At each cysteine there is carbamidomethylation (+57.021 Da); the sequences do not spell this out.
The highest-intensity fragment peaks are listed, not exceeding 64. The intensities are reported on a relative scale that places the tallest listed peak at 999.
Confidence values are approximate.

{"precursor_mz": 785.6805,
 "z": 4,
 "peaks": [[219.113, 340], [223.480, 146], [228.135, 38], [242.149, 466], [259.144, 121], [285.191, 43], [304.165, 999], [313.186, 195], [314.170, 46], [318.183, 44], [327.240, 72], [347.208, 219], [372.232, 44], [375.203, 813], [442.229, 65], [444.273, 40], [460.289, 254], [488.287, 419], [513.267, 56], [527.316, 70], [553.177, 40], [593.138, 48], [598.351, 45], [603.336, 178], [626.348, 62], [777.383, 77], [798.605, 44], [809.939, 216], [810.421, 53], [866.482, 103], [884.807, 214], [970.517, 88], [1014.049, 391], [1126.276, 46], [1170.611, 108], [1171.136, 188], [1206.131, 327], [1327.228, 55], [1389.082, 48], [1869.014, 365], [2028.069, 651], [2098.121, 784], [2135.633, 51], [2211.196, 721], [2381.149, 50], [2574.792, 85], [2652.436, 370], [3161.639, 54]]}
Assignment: GVFALGALAELASAHIAVNELPVRHDEIAR
ID confidence: 0.90
Not ruled out: -
PTMs: none | Calculated mass: 3138.6938 Da | Intensity explained: 77% | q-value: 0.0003 | Protein match: Uncharacterized protein (NVIE_012550, A0A060HIZ1) | Species: Nitrososphaera viennensis
Explained peaks: 603.336 is y10^2; 809.939 is y14^2; 866.482 is y15^2 +I; 1869.014 is y16 +H; 970.517 is y17^2 +A; 1014.049 is y18^2 +S; 2098.121 is y19 +A; 2211.196 is y20 +L; 1170.611 is y21^2 +E; 1206.131 is y22^2 +A; 304.165 is b3 +GVF; 375.203 is b4 +A; 488.287 is b5 +L; 2652.436 is b26; 884.807 is b26^3; 347.208 is a4; 460.289 is a5; 219.113 is internal FA; 242.149 is internal ALG; 313.186 is internal ALGA; 314.170 is internal LAE; 318.183 is internal VFA

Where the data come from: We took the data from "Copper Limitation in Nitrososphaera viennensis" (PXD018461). The sample is from Nitrososphaera viennensis EN76. The sample: strain: EN76; material: cells; treatment: copper limitation (TETA chelator); time: 13 days; extract: TRIzol protein extract. Digestion: trypsin. Note that the instrument was Q Exactive Plus. These are deconvoluted peaks, so an ion of higher charge, the precursor included, can appear at its 1+ m/z.